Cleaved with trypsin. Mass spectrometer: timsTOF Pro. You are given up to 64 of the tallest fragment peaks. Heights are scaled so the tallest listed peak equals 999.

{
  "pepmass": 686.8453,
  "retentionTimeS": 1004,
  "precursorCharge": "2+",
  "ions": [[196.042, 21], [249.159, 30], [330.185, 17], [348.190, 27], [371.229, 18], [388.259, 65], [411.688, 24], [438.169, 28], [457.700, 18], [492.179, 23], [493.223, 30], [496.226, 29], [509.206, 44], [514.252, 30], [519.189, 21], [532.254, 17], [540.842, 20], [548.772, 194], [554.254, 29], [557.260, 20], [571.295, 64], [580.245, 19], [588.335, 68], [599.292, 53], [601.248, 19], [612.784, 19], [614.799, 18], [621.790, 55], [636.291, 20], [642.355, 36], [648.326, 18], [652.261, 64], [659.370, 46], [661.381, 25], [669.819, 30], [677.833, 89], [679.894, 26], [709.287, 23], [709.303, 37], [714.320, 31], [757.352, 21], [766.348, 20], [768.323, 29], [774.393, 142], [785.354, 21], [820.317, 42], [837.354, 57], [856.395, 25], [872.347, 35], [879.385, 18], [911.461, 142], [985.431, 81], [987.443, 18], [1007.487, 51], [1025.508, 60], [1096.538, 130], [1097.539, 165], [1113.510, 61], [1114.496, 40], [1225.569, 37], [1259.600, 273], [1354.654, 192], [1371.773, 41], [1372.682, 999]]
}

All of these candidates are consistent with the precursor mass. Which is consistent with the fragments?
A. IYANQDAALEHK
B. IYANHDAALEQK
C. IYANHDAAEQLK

IYANHDAAEQLK, labeled C. Matched ions (b and y): 6 for A, 14 for B and 19 for C.

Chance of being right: 0.99
Explained peaks: {"388.26": "y3 +QLK", "588.34": "y5 +AE", "659.37": "y6 +A", "330.19": "y6++", "774.39": "y7 +D", "911.46": "y8 +H", "1025.51": "y9 +N", "1096.54": "y10 +A", "548.77": "y10++", "1259.60": "y11 +Y", "348.19": "b3 +IYA", "599.29": "b5 +NH", "714.32": "b6 +D", "785.35": "b7 +A", "856.40": "b8 +A", "985.43": "b9 +E", "493.22": "b9++", "1113.51": "b10 +Q", "557.26": "b10++", "371.23": "y3-NH3", "642.36": "y6-NH3", "1007.49": "y9-H2O", "621.79": "y11-NH3++", "768.32": "b7-NH3", "249.16": "a2", "571.30": "a5", "677.83": "precursor-H2O++", "1372.68": "precursor", "1097.54": "y10 M+1"}